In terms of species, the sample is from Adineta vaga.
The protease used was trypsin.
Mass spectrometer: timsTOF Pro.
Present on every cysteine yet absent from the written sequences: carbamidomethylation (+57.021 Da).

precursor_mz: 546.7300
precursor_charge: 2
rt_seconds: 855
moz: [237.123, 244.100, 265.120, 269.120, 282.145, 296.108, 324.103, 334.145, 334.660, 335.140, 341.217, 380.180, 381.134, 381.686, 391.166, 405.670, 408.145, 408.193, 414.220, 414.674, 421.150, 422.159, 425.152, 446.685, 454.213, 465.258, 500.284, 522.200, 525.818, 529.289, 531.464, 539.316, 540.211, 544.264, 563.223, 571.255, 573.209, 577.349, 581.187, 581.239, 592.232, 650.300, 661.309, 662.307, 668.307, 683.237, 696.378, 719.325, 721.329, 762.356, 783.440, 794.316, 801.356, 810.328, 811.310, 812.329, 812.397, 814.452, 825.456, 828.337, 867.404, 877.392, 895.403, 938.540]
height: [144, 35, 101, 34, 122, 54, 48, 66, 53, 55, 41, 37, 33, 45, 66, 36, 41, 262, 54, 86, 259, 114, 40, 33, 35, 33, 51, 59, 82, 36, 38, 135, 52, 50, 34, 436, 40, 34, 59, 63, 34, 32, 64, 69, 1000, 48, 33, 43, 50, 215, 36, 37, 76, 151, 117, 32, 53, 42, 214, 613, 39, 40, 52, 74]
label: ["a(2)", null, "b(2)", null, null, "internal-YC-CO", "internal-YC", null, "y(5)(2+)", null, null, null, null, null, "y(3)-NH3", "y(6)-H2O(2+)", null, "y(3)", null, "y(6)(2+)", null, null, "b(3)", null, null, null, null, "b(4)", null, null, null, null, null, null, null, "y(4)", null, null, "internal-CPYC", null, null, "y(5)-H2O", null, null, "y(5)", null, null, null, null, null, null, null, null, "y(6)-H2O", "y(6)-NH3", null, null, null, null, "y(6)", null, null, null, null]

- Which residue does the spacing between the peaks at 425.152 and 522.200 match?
  Here the gap is 97.048, a match for proline (P) with its residue mass of 97.053.

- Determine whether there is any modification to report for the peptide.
  No, none.

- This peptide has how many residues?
  The peptide is 8 residues long.

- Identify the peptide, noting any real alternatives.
  TYCPYCTK
Estimated probability: 95%

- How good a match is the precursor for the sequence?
  m/z calculated: 546.7281. Resulting error: +3.5 ppm.

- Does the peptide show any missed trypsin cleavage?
  None present.